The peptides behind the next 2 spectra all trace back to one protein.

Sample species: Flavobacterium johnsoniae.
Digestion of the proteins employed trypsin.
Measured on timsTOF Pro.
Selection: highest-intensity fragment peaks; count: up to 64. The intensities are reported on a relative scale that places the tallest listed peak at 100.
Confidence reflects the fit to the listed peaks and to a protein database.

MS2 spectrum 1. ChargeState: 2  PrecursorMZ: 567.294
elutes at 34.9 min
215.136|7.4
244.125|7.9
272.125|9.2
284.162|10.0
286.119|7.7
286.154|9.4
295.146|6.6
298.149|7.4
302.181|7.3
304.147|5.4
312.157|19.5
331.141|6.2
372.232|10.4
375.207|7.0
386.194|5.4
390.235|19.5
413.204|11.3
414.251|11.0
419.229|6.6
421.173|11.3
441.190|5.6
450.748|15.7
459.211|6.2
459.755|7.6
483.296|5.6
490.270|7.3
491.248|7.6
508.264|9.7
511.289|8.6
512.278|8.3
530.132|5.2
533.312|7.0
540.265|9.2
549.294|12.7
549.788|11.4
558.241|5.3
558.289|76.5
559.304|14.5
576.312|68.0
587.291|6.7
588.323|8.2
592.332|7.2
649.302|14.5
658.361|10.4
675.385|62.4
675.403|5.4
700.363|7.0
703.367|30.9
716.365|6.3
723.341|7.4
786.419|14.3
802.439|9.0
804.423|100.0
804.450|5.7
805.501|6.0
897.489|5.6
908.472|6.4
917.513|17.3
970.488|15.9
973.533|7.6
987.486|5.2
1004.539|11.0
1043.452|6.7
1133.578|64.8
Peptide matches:
1. ESLEVWKDK	0.99
Fragment matches:
244.125  y2-H2O
286.154  int VW
312.157  b3-H2O
390.235  y3
414.251  int VWK
441.190  b4-H2O
450.748  y7-NH3^2
459.211  b4
540.265  b5-H2O
558.289  precursor-H2O^2
576.312  y4
658.361  y5-NH3
675.385  y5
786.419  y6-H2O
804.423  y6
917.513  y7
987.486  b8
1004.539  y8

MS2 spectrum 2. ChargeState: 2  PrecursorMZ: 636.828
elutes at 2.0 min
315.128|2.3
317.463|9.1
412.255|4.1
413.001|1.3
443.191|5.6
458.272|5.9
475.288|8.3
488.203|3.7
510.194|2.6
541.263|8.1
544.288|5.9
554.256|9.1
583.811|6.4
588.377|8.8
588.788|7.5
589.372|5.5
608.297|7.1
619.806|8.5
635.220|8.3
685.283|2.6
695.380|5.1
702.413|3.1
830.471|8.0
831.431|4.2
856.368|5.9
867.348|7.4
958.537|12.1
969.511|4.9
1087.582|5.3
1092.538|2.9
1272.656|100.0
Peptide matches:
1. ANEQQNLEAKK	0.99
Fragment matches:
315.128  b3
443.191  b4
475.288  y4
544.288  y9^2
588.377  y5
685.283  b6
702.413  y6
830.471  y7
958.537  y8
1087.582  y9
1272.656  precursor

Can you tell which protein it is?
Chromosome segregation protein (SAMN05444388_105335, A0A1M5PDV7).

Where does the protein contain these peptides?
ANEQQNLEAKK (334-344), ESLEVWKDK (641-649).

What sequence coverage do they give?
3%, that is 20 of 659 residues.